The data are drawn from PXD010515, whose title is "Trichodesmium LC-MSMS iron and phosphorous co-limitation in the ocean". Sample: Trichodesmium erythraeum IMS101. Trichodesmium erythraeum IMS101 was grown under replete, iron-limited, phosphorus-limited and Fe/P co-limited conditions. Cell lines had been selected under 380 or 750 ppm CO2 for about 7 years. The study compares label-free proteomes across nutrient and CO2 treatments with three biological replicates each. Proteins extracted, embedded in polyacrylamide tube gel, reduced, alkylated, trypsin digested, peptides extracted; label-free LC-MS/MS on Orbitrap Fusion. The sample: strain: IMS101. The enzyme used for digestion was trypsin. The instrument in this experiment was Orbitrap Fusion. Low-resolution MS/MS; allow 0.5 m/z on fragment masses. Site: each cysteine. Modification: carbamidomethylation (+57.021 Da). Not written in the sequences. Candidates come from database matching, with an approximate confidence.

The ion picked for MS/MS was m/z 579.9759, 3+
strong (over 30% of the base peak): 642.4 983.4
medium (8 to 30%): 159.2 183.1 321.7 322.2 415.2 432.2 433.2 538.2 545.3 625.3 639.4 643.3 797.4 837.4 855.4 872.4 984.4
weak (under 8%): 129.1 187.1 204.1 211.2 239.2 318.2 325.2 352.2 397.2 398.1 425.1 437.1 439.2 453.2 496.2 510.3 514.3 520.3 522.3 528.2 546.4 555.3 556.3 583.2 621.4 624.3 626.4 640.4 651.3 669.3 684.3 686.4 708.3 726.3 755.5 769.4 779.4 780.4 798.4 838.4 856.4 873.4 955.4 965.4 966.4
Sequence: SVLTHTSEQIPINNGK (confident)
PTMs: none
Molecular formula: C74H124N22O26
Theoretical neutral mass: 1736.9057 Da
Bonds covered: 11 of 15
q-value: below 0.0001
Protein's organism: Trichodesmium erythraeum
Neutral mass: 1736.906 Da
Assigned peaks: 129.1 is y1-H2O | 159.2 is a2 | 204.1 is y2 | 318.2 is y3 | 321.7 is y6^2 | 415.2 is y4-NH3 | 432.2 is y4 | 433.2 is y4 13C | 510.3 is a5 | 520.3 is b5-H2O | 528.2 is y5-NH3 | 538.2 is b5 | 545.3 is y5 | 546.4 is y5 13C | 621.4 is b6-H2O | 624.3 is y6-H2O | 625.3 is y6-NH3 | 626.4 is y6-NH3 13C | 639.4 is b6 | 640.4 is b6 13C | 642.4 is y6 | 643.3 is y6 13C | 669.3 is y12^2 | 708.3 is b7-H2O | 726.3 is b7 | 755.5 is y7 | 837.4 is b8-H2O | 838.4 is b8-H2O 13C | 855.4 is b8 | 856.4 is b8 13C | 983.4 is b9 | 984.4 is b9 13C